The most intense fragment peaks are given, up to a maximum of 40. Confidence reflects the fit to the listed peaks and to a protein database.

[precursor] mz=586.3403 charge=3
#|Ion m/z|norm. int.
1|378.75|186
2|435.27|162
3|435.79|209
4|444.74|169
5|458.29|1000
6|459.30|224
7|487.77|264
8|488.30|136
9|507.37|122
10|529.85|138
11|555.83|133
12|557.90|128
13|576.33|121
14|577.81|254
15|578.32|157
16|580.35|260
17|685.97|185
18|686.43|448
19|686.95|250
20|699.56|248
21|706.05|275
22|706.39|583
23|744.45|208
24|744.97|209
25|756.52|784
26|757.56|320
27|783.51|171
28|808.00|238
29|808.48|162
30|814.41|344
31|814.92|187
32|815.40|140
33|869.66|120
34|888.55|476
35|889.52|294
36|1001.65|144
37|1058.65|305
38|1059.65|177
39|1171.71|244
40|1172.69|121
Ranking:
1. IRFPESSAIGIKPVSR, probable, 90%
Calculated mass: 1755.9996 Da
Intensity explained: 51%
Order taken from the database: I1-R2, F3-E5, S6-A8, P13-R16
Assigned peaks: 458.29 = y4, 699.56 = y6, 756.52 = y7, 869.66 = y8, 435.27 = y8(2+), 557.90 = y11(2+), 744.45 = y14(2+), 888.55 = b8, 444.74 = b8(2+), 1001.65 = b9, 1058.65 = b10, 529.85 = b10(2+), 1171.71 = b11, 459.30 = y4 isotope, 757.56 = y7 isotope, 889.52 = b8 isotope, 1059.65 = b10 isotope, 1172.69 = b11 isotope

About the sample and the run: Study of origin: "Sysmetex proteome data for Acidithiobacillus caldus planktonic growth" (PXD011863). The sample comes from Acidithiobacillus caldus. Conditions of this sample: material: planktonic cells. For digestion, trypsin was used. Spectrometer: LTQ Orbitrap Elite. Low-resolution MS/MS; allow 0.5 m/z on fragment masses.